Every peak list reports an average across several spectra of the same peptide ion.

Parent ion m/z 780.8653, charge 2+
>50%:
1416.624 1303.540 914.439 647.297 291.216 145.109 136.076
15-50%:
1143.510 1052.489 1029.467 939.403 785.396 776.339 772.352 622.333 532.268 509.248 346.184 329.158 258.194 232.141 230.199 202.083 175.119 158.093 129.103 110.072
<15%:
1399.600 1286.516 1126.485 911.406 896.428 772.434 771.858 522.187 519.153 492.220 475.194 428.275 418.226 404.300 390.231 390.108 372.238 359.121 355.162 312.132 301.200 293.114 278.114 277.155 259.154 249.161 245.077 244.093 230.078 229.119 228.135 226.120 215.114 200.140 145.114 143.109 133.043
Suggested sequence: [+144.1021]-LC[+57.0215]NDEYLYNGR (prob. 99%)
Modifications: an iTRAQ 4-plex tag on the N-terminus and carbamidomethylation on C2
Bond coverage: 10 of 10
Annotated peaks: 175.119 -> y1+ | 232.141 -> y2+ | 346.184 -> y3+ | 509.248 -> y4+ | 622.333 -> y5+ | 785.396 -> y6+ | 914.439 -> y7+ | 1029.467 -> y8+ | 1143.510 -> y9+ | 1303.540 -> y10+ | 258.194 -> b1+ | 418.226 -> b2+ | 532.268 -> b3+ | 647.297 -> b4+ | 776.339 -> b5+ | 939.403 -> b6+ | 1052.489 -> b7+ | 158.093 -> y1-NH3+ | 215.114 -> y2-NH3+ | 329.158 -> y3-NH3+ | 492.220 -> y4-NH3+ | 896.428 -> y7-H2O+ | 1126.485 -> y9-NH3+ | 1286.516 -> y10-NH3+ | 230.199 -> a1+ | 390.231 -> a2+ | 911.406 -> a6+ | 771.858 -> precursor-H2O++ | 772.352 -> precursor-NH3++ | 202.083 -> internal ND-CO | 230.078 -> internal ND | 245.077 -> internal DE | 249.161 -> internal YL-CO | 277.155 -> internal YL | 278.114 -> internal YN | 293.114 -> internal EY | 359.121 -> internal NDE | 390.108 -> internal C[+57.0215]ND | 519.153 -> internal C[+57.0215]NDE | 522.187 -> internal NDEY | 133.043 -> imm. C(cam) | 136.076 -> imm. Y | 145.109 -> cleaved tag

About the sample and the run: This sample is of Plasmodium falciparum origin. Frag. method: HCD.